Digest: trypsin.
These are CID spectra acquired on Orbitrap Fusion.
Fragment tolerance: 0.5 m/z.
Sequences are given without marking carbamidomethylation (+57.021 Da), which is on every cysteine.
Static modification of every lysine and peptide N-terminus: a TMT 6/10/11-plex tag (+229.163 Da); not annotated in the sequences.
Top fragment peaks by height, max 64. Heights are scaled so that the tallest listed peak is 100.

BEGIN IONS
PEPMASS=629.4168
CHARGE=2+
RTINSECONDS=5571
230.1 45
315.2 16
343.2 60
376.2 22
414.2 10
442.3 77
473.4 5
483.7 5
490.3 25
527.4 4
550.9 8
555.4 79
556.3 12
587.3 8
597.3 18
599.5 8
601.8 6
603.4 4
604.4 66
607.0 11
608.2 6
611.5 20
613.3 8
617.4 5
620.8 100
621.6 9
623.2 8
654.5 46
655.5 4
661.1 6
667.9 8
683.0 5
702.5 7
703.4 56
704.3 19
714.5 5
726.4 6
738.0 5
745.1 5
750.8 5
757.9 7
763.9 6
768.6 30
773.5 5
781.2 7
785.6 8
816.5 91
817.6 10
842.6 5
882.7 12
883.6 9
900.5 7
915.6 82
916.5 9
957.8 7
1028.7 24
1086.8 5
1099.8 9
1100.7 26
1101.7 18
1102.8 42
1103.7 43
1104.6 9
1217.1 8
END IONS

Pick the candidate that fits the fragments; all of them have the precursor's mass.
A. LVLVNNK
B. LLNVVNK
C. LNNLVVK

A
Matched b and y ion counts: 12 for A, 6 for B and 4 for C.

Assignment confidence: 0.99
What each peak is:
mz,ion
376.2,y1
490.3,y2
604.4,y3
703.4,y4
816.5,y5
915.6,y6
343.2,b1
442.3,b2
555.4,b3
654.5,b4
768.6,b5
882.7,b6
473.4,y2-NH3
587.3,y3-NH3
315.2,a1
414.2,a2
527.4,a3
620.8,prec-H2O++
556.3,b3 M+1
655.5,b4 M+1
704.3,y4 M+1
817.6,y5 M+1
916.5,y6 M+1